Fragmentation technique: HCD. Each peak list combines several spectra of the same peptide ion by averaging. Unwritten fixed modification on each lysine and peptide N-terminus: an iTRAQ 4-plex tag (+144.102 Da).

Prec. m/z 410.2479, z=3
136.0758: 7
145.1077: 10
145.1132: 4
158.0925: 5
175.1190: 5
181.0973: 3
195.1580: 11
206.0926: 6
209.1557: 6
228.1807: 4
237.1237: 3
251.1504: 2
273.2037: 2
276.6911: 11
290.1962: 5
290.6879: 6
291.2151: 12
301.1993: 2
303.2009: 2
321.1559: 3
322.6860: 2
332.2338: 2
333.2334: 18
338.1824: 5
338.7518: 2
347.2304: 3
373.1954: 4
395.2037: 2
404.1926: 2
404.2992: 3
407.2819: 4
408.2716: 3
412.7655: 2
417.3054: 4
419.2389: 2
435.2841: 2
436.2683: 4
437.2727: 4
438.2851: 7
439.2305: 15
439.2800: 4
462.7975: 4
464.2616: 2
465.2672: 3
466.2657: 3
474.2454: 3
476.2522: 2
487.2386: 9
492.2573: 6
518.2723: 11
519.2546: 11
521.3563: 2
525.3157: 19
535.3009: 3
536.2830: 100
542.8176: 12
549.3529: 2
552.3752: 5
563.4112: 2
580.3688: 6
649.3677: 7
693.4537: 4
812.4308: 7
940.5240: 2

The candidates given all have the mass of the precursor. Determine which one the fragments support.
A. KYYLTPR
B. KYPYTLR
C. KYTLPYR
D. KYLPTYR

Answer: D
Matched b and y ions: 7 for A, 7 for B, 8 for C and 12 for D.

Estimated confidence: 0.99
Ion assignments: 175.1190 y1, 338.1824 y2, 439.2305 y3, 536.2830 y4, 649.3677 y5, 812.4308 y6, 417.3054 b1, 209.1557 b1++, 580.3688 b2, 290.6879 b2++, 693.4537 b3, 347.2304 b3++, 158.0925 y1-NH3, 321.1559 y2-NH3, 518.2723 y4-H2O, 519.2546 y4-NH3, 437.2727 b5-H2O++, 552.3752 a2, 136.0758 imm(Y), 145.1077 tag ion